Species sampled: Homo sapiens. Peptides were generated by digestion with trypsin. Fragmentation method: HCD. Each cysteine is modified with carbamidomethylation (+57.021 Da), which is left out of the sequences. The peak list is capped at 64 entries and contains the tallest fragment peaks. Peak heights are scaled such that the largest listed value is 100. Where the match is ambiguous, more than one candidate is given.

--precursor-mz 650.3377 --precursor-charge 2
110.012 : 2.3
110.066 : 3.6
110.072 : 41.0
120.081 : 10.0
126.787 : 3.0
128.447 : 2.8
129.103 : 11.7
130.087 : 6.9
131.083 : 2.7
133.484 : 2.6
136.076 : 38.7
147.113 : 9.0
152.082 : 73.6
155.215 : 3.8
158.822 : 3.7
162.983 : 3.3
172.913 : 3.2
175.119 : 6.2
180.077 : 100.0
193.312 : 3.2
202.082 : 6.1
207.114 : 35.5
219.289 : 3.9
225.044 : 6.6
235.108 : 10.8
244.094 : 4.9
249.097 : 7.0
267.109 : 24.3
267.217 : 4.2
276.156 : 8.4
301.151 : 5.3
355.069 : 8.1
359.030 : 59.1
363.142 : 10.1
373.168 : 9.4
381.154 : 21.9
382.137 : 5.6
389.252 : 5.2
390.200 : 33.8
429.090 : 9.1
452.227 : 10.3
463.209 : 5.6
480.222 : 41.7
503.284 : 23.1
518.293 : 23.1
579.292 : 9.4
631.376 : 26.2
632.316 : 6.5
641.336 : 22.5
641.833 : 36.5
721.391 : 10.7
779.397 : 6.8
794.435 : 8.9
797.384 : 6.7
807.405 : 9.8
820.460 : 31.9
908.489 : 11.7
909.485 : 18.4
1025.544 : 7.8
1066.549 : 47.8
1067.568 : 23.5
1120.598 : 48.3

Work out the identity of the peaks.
{"y(1) +K": 147.113, "y(2) +E": 276.156, "y(3) +N": 390.200, "y(4) +I": 503.284, "y(6) +AF": 721.391, "y(7) +V": 820.460, "y(10) +SNV": 1120.598, "b(1) +[Acetyl]-H": 180.077, "b(2) +S": 267.109, "b(3) +N": 381.154, "b(4) +V": 480.222, "b(5) +V": 579.292, "y(1)-H2O": 129.103, "y(1)-NH3": 130.087, "y(3)-NH3": 373.168, "b(2)-H2O": 249.097, "b(3)-H2O": 363.142, "b(6)-H2O": 632.316, "a(1)": 152.082, "a(4)": 452.227, "p-H2O(2+)": 641.336, "p-NH3(2+)": 641.833, "int SN": 202.082, "int NE": 244.094, "int SNV": 301.151, "H immonium": 110.072, "F immonium": 120.081}

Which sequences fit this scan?
[Acetyl]-HSNVVAFINEK
Posterior probability: 99%

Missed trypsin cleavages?
Count: 0.

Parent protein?
Testis-expressed protein 13A (TEX13A, Q9BXU3), residues 14 to 24.